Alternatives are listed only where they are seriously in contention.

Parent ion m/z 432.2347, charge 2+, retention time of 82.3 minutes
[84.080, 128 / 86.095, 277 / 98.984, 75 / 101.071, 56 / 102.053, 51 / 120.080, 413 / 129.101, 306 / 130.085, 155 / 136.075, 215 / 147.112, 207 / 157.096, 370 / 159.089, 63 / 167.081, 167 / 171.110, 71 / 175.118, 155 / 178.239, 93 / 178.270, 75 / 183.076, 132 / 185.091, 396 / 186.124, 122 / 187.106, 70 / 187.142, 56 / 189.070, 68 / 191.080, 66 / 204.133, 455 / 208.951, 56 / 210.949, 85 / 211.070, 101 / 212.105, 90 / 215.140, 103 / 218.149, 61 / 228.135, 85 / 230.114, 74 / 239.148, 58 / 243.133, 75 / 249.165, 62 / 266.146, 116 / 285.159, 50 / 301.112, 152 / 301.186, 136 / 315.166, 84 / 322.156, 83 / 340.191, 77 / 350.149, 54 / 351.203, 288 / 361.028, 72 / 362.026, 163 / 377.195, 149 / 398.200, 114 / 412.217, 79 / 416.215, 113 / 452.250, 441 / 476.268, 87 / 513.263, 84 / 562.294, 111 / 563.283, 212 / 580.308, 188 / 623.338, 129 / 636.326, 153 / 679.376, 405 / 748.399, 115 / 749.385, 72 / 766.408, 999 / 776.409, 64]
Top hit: PSVQTFGK (99%)
Mods: none
Monoisotopic mass: 862.4549 Da
Explained intensity: 65%
Neutral mass: 862.455 Da
Termini: one end was not made by the enzyme
Order taken from the database: none
Ions assigned: 766.41 is y7, 204.13 is y2, 452.25 is y4, 120.08 is imm(F), 679.38 is y6, 185.09 is b2, 157.10 is a2, 129.10 is y1-H2O, 351.20 is y3, 563.28 is y5-NH3, 147.11 is y1, 580.31 is y5, 167.08 is b2-H2O, 130.09 is y1-NH3, 84.08 is imm(K-NH3), 186.12 is y2-H2O, 266.15 is b3-H2O, 748.40 is y7-H2O, 416.22 is int. SVQT, 562.29 is y5-H2O, 228.14 is int. VQ, 315.17 is int. SVQ, 513.26 is b5, 412.22 is b4, 340.19 is y6²⁺, 230.11 is int. QT, 749.39 is y7-NH3, 187.11 is y2-NH3, 101.07 is imm(Q)

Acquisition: Yeast (Saccharomyces cerevisiae) strains expressing HA-tagged Tom40 or a Tom40-18 variant were compared with a pdr5-deletion strain carrying the empty p426-ADH vector, four replicates each. The design likely probes proteins associated with the mitochondrial outer membrane translocase Tom40. Conditions of this sample: organism: Saccharomyces cerevisiae. The protease used was trypsin. The technique used to fragment the peptides was HCD.